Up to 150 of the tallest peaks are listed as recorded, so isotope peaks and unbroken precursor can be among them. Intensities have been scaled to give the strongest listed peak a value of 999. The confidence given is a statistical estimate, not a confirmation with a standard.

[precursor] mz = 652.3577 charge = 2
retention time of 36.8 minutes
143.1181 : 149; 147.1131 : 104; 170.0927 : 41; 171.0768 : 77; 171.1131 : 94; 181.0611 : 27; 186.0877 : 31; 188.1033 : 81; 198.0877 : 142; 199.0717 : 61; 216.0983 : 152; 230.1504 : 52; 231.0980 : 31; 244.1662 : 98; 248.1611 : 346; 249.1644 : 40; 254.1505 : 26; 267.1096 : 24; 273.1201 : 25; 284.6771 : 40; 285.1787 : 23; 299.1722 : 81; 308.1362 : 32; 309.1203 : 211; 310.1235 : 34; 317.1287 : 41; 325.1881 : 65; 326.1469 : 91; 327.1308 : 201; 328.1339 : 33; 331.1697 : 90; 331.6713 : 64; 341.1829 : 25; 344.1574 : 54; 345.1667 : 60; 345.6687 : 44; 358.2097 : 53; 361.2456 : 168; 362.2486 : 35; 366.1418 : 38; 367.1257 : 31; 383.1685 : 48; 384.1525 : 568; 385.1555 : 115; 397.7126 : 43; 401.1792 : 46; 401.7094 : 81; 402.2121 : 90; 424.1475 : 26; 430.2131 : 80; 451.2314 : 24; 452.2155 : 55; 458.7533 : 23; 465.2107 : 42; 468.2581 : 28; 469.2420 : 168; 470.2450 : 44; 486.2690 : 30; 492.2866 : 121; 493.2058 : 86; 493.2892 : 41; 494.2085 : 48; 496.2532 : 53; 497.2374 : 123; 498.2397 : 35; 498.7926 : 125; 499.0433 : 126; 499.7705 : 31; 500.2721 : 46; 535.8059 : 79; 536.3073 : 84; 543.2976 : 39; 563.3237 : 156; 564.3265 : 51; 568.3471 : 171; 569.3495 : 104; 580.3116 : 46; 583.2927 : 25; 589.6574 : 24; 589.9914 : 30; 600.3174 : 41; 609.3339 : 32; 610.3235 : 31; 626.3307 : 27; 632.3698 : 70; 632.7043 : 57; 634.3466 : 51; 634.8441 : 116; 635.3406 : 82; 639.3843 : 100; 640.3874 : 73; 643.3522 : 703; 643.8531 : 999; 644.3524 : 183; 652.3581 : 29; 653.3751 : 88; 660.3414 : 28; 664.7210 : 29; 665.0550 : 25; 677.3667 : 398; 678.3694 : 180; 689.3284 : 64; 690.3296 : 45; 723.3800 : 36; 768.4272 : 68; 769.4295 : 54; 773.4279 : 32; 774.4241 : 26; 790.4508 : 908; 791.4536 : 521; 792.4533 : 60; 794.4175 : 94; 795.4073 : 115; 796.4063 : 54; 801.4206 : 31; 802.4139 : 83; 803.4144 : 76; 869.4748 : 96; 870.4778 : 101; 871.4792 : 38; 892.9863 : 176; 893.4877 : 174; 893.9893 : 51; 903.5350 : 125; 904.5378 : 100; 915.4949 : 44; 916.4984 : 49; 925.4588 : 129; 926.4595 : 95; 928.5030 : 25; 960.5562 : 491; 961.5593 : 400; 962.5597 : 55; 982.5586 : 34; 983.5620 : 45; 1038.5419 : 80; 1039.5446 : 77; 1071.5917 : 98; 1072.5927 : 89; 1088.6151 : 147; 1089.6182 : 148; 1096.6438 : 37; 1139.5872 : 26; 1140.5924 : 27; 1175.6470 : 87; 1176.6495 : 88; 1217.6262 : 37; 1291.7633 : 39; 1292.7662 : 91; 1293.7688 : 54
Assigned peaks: y1 at 147.11, internal QG at 186.09, a2 at 188.10, b2-H2O at 198.09, b2-NH3 at 199.07, b2 at 216.10, y2-H2O at 230.15, y2 at 248.16, y2 M+1 at 249.16, internal SQG at 273.12, internal QGI at 299.17, internal NAM at 317.13, b3-H2O at 326.15, b3-NH3 at 327.13, b3-NH3 M+1 at 328.13, b3 at 344.16, y3 at 361.25, y3 M+1 at 362.25, b4-H2O at 383.17, b4-NH3 at 384.15, b4-NH3 M+1 at 385.16, b4 at 401.18, internal LNAM at 430.21, y4 at 492.29, y4 M+1 at 493.29, b5-H2O at 496.25, b5-NH3 at 497.24, b5-NH3 M+1 at 498.24, y10-H2O 2+ at 535.81, y10-H2O 2+ M+1 at 536.31, y5 at 563.32, y5 M+1 at 564.33, b6-H2O at 609.33, b6-NH3 at 610.32, precursor-H2O 2+ at 643.35, precursor-H2O 2+ M+1 at 643.85, precursor-H2O 2+ M+2 at 644.35, precursor 2+ at 652.36, y6-NH3 at 660.34, y6 at 677.37, y6 M+1 at 678.37, b7-H2O at 723.38, y7-NH3 at 773.43, y7 at 790.45, y7 M+1 at 791.45, y7 M+2 at 792.45, b8-H2O at 794.42, b8-NH3 at 795.41, b8-NH3 M+1 at 796.41, y8 at 903.54, y8 M+1 at 904.54, b9-H2O at 925.46, b9-H2O M+1 at 926.46, y9 at 960.56, y9 M+1 at 961.56, y9 M+2 at 962.56, b10-H2O at 1038.54, b10-H2O M+1 at 1039.54, y10-NH3 at 1071.59, y10-NH3 M+1 at 1072.59, y10 at 1088.62, y10 M+1 at 1089.62, b11-H2O at 1139.59, b11-H2O M+1 at 1140.59, y11 at 1175.65, y11 M+1 at 1176.65
ID: QSQGILNAMITK
Certainty: 99%
Modified residues: none
Molecular formula: C55H98N16O18S
Calculated mass: 1302.6966 Da
Error: +3.3 ppm
Bond coverage: 11 of 11
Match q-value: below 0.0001
Protein: HAUS augmin-like complex subunit 3 (HAUS3, Q68CZ6)
Residues: 150-161
Residues the ladder does not order: none
Probably co-isolated: VAPEEHPVLLTEAPLNPK [z=3] - b2 at 171.11, y2 at 244.17, y3 at 358.21, y5 at 568.35, y6 at 639.38, y7 at 768.43, y8 at 869.47, y9 at 982.56, y12 at 1291.76

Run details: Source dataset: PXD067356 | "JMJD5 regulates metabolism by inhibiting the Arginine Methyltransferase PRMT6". Species in the dataset: Homo sapiens and Mus musculus. Sample details: genotype: JMJD5 wild type. For digestion, trypsin was used. Precursors were fragmented using HCD; instrument: Orbitrap Fusion Lumos.